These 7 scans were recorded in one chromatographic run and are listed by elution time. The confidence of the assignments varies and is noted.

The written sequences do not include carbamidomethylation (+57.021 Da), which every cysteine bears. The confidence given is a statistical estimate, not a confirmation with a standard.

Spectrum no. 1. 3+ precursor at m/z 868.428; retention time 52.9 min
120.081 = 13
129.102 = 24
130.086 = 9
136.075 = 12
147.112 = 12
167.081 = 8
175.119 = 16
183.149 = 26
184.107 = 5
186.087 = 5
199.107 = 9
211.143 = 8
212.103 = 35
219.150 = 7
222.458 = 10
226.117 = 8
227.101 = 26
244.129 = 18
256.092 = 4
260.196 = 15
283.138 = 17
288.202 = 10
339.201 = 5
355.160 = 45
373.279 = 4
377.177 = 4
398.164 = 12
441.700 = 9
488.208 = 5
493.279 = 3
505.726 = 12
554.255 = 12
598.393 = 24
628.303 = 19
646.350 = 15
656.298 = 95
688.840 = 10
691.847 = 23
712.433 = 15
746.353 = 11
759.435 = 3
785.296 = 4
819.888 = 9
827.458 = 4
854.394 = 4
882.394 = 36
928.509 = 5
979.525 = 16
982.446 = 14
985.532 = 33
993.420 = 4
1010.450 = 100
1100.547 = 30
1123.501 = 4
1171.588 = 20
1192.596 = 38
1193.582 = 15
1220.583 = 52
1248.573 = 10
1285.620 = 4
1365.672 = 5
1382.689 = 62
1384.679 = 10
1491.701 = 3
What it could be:
#1 DRESPAPEQPLPNAN[+0.9840]GTDNPGAILK at M+1 (confidence 0.90)
Formula: C110H176N32O41 | Bonds covered: 18 of 24
Fragment ions: 1010.450 (b9+), 656.298 (b6+), 1382.689 (y14+), 1220.583 (b11+), 355.160 (int(PEQ)), 1192.596 (a11+), 882.394 (b8+), 212.103 (int(PN)), 985.532 (y10+), 1100.547 (y11+), 183.149 (int(PL-CO)), 227.101 (int(PE)), 129.102 (y1-H2O+), 598.393 (y6+), 691.847 (y14++), 1171.588 (y12+), 628.303 (a6+), 283.138 (int(PNA)), 712.433 (y7+), 260.196 (y2+), 554.255 (b10++), 147.112 (y1+), 505.726 (b9++), 398.164 (int(PNAN[+0.9840])), 199.107 (int(PE-CO)), 130.086 (y1-NH3+), 441.700 (b8++), 226.117 (int(QP)), 211.143 (int(PL)), 184.107 (int(PN-CO)), 488.208 (b4+), 339.201 (int(QPL)), 186.087 (int(NA)), 928.509 (y9+), 1365.672 (y14-NH3+), 854.394 (a8+), 377.177 (b7++), 1285.620 (y13+), 373.279 (y3+), 993.420 (b9-NH3+), 827.458 (y8+), 493.279 (int(PLPNA))

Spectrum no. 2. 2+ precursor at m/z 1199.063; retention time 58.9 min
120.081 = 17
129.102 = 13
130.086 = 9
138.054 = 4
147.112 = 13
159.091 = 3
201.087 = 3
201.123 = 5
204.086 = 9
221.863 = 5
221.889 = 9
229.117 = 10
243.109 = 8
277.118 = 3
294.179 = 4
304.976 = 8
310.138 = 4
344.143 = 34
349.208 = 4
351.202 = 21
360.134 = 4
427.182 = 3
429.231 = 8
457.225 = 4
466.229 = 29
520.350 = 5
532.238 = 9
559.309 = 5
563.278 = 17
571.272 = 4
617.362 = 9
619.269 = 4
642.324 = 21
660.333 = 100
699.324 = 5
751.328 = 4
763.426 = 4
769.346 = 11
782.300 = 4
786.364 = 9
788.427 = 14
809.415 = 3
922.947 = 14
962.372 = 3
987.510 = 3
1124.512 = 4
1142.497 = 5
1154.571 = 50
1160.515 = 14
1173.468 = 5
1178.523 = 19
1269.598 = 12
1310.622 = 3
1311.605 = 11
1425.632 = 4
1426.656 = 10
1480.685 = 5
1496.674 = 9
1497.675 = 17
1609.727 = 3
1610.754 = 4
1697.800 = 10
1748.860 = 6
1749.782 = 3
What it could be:
#1 LDDLNQSLADYCAQKPPN[+0.9840]GFK at M+2 (confidence 0.80)
Fragment ions: 660.333 (y6+), 344.143 (b3+), 466.229 (y4+), 351.202 (y3+), 563.278 (y5+), 1497.675 (y13+ iso1), 120.081 (immonium F), 788.427 (y7+), 129.102 (y1-H2O+), 147.112 (y1+), 769.346 (b7-NH3+), 229.117 (b2+), 130.086 (y1-NH3+), 786.364 (b7+), 1496.674 (y13+), 429.231 (a4+), 243.109 (int(NQ)), 201.123 (a2+), 699.324 (b6+), 457.225 (b4+), 310.138 (int(PPN[+0.9840])), 1425.632 (y12+), 571.272 (b5+), 360.134 (int(CAQ)), 294.179 (y2+), 1310.622 (y11+), 1609.727 (y14+), 987.510 (y9+)

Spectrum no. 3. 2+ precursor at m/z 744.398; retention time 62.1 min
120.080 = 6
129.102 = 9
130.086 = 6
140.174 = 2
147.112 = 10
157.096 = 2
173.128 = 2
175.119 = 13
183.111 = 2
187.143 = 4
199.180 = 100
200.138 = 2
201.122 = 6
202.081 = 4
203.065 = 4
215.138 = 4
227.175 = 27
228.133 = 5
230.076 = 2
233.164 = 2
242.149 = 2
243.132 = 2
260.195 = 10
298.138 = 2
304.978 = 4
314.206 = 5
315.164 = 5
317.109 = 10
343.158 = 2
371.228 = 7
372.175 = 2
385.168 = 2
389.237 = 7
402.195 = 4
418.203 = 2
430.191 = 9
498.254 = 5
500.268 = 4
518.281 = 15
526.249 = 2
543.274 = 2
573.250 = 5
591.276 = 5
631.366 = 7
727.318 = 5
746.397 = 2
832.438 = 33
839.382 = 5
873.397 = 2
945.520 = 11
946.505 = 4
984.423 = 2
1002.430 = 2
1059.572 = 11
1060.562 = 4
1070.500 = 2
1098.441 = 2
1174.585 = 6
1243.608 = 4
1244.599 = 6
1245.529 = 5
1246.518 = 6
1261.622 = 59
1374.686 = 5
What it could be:
#1 IISNN[+0.9840]LSNIEELK (confidence 0.55)
#2 IISN[+0.9840]NLSNIEELK (confidence 0.45)
Fragment ions (best match): 199.180 (a2+), 1261.622 (y11+), 832.438 (y7+), 227.175 (b2+), 518.281 (y4+), 945.520 (y8+), 260.195 (y2+), 317.109 (int(SNN[+0.9840])), 147.112 (y1+), 129.102 (y1-H2O+), 430.191 (int(ISNN[+0.9840])), 371.228 (y3-H2O+), 631.366 (y5+), 389.237 (y3+), 1174.585 (y10+), 130.086 (y1-NH3+), 1244.599 (y11-NH3+), 201.122 (int(IS)), 228.133 (int(NI)), 314.206 (b3+), 315.164 (int(ISN)), 1374.686 (y12+), 1243.608 (y11-H2O+), 1060.562 (y9+), 500.268 (y4-H2O+), 202.081 (int(SN)), 215.138 (int(IE-CO)), 200.138 (int(NI-CO)), 543.274 (b5+), 243.132 (int(IE)), 183.111 (int(IS-H2O)), 372.175 (int(IEE)), 526.249 (b5-NH3+), 173.128 (int(IS-CO)), 230.076 (int(NN[+0.9840])), 343.158 (int(NN[+0.9840]L))

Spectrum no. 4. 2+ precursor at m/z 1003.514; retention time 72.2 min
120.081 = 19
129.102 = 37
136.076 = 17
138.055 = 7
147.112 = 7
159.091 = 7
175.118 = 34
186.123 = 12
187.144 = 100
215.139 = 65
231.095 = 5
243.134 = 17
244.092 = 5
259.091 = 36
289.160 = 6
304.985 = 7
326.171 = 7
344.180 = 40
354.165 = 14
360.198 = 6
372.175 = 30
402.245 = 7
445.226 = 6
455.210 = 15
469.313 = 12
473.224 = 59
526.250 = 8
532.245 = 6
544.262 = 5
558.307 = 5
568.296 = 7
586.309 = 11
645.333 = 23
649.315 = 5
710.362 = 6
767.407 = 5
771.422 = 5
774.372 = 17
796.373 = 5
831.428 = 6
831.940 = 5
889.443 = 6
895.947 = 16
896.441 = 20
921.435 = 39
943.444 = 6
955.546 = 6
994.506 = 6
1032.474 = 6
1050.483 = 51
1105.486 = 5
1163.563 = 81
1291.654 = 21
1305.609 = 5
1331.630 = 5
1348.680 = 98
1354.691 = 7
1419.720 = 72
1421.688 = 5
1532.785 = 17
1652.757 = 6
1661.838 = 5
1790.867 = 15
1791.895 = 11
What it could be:
#1 TIEELAGKLEFENELNR at M+1 (confidence 0.99)
Formula: C87H141N23O31 | Bonds covered: 14 of 16 | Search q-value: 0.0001
Fragment ions: 187.144 (a2+), 1348.680 (y11+), 1163.563 (y9+), 1419.720 (y12+), 215.139 (b2+), 473.224 (b4+), 1050.483 (y8+), 344.180 (b3+), 921.435 (y7+), 259.091 (int(EE)), 175.118 (y1+), 372.175 (int(IEE)), 645.333 (y5+), 1291.654 (y10+), 896.441 (y15++ iso1), 120.081 (immonium F), 243.134 (int(IE)), 774.372 (y6+), 1532.785 (y13+), 895.947 (y15++), 455.210 (b4-H2O+), 1790.867 (y15+), 354.165 (int(IEE-H2O)), 186.123 (int(GK)), 586.309 (b5+), 402.245 (y3+), 326.171 (b3-H2O+), 568.296 (b5-H2O+), 831.428 (y14++), 710.362 (y12++), 1032.474 (y8-H2O+), 994.506 (precursor-NH3++), 445.226 (a4+), 955.546 (b9+), 289.160 (y2+), 244.092 (int(EN)), 1661.838 (y14+), 231.095 (int(EE-CO))

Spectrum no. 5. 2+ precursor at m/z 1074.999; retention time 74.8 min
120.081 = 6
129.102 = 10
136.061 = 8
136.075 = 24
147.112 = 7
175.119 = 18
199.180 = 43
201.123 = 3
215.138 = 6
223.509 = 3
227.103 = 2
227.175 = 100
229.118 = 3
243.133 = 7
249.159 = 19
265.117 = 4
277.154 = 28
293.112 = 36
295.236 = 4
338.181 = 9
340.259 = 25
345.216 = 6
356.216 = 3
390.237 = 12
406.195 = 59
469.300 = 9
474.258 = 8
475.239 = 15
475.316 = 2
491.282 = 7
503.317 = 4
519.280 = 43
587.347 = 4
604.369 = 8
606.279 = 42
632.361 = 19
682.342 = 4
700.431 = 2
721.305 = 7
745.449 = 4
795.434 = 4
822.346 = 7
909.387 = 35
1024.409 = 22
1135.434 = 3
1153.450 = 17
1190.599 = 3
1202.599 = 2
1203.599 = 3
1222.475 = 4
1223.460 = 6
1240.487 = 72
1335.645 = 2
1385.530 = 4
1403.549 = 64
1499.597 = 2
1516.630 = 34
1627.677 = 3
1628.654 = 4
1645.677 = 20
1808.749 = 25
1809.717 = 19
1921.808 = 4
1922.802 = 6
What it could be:
#1 ILIYELYSEDSTDMHYR at M+1 (confidence 0.99)
Formula: C96H142N22O32S | Bonds covered: 15 of 16 | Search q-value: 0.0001
Fragment ions: 227.175 (b2+), 1240.487 (y10+), 1403.549 (y11+), 406.195 (int(IYE)), 199.180 (a2+), 519.280 (int(LIYE)), 606.279 (y4+), 293.112 (int(YE)), 909.387 (y7+), 1516.630 (y12+), 277.154 (int(IY)), 340.259 (b3+), 1808.749 (y14+), 136.075 (immonium Y), 1024.409 (y8+), 1645.677 (y13+), 249.159 (int(IY-CO)), 632.361 (b5+), 175.119 (y1+), 1153.450 (y9+), 475.239 (y3+), 390.237 (int(LIY)), 338.181 (y2+), 604.369 (a5+), 243.133 (int(EL)), 721.305 (y5+), 822.346 (y6+), 215.138 (int(EL-CO)), 1223.460 (y10-NH3+), 1922.802 (y15+ iso1), 503.317 (b4+), 265.117 (int(YE-CO)), 1921.808 (y15+), 1628.654 (y13-NH3+), 1385.530 (y11-H2O+), 1222.475 (y10-H2O+), 745.449 (b6+), 1627.677 (y13-H2O+), 1135.434 (y9-H2O+), 1499.597 (y12-NH3+)

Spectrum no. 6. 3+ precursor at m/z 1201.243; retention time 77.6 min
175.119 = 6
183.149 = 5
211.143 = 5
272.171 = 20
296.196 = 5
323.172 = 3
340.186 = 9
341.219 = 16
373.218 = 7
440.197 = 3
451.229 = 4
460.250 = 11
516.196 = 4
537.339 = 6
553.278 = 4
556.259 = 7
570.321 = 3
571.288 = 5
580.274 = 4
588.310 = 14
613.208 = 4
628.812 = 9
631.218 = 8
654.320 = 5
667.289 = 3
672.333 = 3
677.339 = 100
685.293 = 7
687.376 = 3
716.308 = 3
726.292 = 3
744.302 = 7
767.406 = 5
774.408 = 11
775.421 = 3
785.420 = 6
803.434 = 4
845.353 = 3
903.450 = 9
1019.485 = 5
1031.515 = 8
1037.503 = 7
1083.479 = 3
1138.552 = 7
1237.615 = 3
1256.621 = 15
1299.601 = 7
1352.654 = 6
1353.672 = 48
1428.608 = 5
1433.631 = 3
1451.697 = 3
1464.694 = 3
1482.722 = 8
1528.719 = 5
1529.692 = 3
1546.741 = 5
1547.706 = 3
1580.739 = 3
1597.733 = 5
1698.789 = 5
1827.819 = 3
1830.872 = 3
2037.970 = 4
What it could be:
#1 LSIMGSLTPSDTDDLP[+15.9949]LETDEPPQQESVQSTPR at M+2 (confidence 0.65)
#2 LSIMGSLTP[+15.9949]SDTDDLPLETDEPPQQESVQSTPR at M+2 (confidence 0.20)
Fragment ions (best match): 677.339 (y12++), 1353.672 (y12+), 272.171 (y2+), 1256.621 (y11+), 588.310 (y5+), 460.250 (y4+), 774.408 (y7+), 903.450 (y8+), 628.812 (y11++), 1031.515 (y9+), 631.218 (int(PSDTDD)), 1482.722 (y13+), 373.218 (y3+), 175.119 (y1+), 785.420 (b8-H2O+), 571.288 (b6-H2O+), 1698.789 (y15+), 296.196 (b3-H2O+), 1597.733 (y14+), 1528.719 (b15-H2O+), 580.274 (int(PPQQE)), 803.434 (b8+), 516.196 (int(PSDTD)), 451.229 (int(PPQQ)), 323.172 (int(PPQ)), 687.376 (y6+), 1464.694 (y13-H2O+), 1433.631 (b14+), 1827.819 (y16+)

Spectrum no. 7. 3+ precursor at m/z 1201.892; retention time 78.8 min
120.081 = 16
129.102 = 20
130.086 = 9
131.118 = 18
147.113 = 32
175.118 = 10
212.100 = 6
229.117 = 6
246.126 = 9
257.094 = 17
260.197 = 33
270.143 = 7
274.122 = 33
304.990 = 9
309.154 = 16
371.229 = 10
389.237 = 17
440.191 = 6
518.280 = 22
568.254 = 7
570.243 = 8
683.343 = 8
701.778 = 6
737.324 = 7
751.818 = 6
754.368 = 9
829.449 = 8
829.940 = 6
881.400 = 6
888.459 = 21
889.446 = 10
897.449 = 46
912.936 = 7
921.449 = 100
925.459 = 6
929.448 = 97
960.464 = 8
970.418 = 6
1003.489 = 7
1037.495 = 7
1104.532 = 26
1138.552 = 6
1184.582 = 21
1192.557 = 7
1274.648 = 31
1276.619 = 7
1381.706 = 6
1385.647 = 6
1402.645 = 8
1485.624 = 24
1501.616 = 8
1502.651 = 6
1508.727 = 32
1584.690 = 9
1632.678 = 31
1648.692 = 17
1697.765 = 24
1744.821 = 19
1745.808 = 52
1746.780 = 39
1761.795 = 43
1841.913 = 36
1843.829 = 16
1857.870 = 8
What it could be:
#1 LCSEM[+15.9949]EELAEHGVFLPPNMQGLTDEQIEELK at M+1 (confidence 0.90)
Formula: C154H244N38O55S3 | Bonds covered: 14 of 30 | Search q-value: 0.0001
Fragment ions: 921.449 (y16++), 1761.795 (b15+), 1841.913 (y16+), 260.197 (y2+), 274.122 (b2+), 147.113 (y1+), 1274.648 (y11+), 1104.532 (y9+), 518.280 (y4+), 888.459 (y7+), 129.102 (y1-H2O+), 1744.821 (y15+), 1648.692 (b14+), 389.237 (y3+), 120.081 (immonium F), 309.154 (int(PPN)), 371.229 (y3-H2O+), 1584.690 (b14-CH4SO+), 130.086 (y1-NH3+), 246.126 (a2+), 1501.616 (b13+), 1003.489 (y8+), 568.254 (int(PPNMQ)), 912.936 (y16-NH3++), 212.100 (int(PN)), 881.400 (b15++), 440.191 (int(PPNM)), 701.778 (b12++)

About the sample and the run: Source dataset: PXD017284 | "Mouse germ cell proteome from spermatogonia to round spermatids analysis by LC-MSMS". The sample under study is from Mus musculus. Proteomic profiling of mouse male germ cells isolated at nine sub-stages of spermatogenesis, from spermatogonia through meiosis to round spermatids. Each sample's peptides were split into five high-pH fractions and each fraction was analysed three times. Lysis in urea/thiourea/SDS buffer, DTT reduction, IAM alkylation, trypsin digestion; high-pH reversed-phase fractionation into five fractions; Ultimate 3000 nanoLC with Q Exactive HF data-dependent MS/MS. Experimental condition: material: male germ cells; time: round spermatids; fraction: fraction 1. The proteins were cleaved with trypsin. Spectra were recorded on Q Exactive HF using HCD fragmentation.